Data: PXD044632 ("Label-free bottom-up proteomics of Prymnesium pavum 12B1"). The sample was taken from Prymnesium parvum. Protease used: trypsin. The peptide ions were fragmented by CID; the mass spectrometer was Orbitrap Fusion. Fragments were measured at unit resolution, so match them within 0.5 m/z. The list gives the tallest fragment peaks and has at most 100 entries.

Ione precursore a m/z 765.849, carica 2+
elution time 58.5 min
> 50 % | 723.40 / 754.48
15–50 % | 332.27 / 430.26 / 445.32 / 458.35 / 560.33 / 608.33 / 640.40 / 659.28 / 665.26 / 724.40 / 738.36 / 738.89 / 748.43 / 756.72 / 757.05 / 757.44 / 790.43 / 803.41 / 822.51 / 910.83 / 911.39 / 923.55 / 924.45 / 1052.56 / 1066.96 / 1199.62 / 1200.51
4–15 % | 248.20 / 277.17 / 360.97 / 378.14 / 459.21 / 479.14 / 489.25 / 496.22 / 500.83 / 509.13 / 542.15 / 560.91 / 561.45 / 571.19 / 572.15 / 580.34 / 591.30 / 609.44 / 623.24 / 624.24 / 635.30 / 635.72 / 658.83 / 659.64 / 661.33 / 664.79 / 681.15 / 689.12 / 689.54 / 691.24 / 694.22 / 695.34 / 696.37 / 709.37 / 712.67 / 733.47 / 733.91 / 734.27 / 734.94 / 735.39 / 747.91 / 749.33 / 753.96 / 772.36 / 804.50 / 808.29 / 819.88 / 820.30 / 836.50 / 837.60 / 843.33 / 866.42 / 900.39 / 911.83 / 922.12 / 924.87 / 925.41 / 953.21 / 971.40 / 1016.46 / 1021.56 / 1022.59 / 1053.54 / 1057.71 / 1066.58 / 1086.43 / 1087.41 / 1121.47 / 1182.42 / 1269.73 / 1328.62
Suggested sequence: TTEM(+15.99)ETVYDLGQK (0.99)
Modifications: oxidation on M4; Chemical formula: C64H103N15O26S; Calculated monoisotopic mass: 1529.6919 Da; Intensity explained: 35%; Cleavages seen: 7 of 12; Observed mass: 1529.683 Da; Order not shown by the fragments: E3-M4, L10-K13
What each peak is: 445.32 [y4], 560.33 [y5], 723.40 [y6], 822.51 [y7], 923.55 [y8], 1052.56 [y9], 1328.62 [y11], 479.14 [b4], 608.33 [b5], 709.37 [b6], 808.29 [b7], 971.40 [b8], 1086.43 [b9], 691.24 [b6-H2O], 790.43 [b7-H2O], 580.34 [a5], 332.27 [y3 or b3], 1199.62 [y10 or b10], 756.72 [prec-H2O 2+], 724.40 [y6 isotope], 924.45 [y8 isotope], 1053.54 [y9 isotope]